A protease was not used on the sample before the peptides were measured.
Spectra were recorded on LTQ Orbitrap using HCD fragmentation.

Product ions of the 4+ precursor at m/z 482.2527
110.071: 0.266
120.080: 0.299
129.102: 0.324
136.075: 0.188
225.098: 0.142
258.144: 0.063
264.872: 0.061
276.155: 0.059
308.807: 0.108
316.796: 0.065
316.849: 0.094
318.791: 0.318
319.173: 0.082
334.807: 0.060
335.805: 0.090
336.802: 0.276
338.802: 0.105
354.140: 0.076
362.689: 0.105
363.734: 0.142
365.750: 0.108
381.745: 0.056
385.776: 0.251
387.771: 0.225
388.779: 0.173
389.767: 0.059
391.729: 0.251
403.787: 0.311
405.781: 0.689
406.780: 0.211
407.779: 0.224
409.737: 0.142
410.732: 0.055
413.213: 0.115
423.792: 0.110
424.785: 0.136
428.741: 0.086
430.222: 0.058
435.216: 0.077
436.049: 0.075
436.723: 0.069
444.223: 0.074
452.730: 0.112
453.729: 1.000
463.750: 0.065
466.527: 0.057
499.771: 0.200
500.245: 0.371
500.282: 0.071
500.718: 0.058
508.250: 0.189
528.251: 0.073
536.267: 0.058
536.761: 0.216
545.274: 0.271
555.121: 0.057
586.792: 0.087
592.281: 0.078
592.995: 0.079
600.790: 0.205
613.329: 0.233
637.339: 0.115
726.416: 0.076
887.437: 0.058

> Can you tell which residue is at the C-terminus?
Lysine (K)

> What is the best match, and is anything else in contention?
ERTIHSYQGQIISHEK
Match probability: 0.99

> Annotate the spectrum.
y2 (276.155); y3 (413.213); y4 (500.245); y5 (613.329); y6 (726.416); b4 (500.282); b5 (637.339); b5++ (319.173); b6++ (362.689); b7 (887.437); b7++ (444.223); b8++ (508.250); b9++ (536.761); b10++ (600.790); y1-H2O (129.102); y2-H2O (258.144); b7-H2O++ (435.216); b9-NH3++ (528.251); b10-NH3++ (592.281); int(SHE) (354.140); immonium H (110.071); immonium Y (136.075)

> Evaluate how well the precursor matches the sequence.
Calculated m/z: 482.2512; error: +3.2 ppm.

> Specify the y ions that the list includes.
y2, y3, y4, y5 and y6.

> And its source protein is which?
Melanoma inhibitory activity protein 2 (MIA2, Q96PC5), residues 1051 to 1066.

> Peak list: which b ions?
b4, b5, b6, b7, b8, b9 and b10.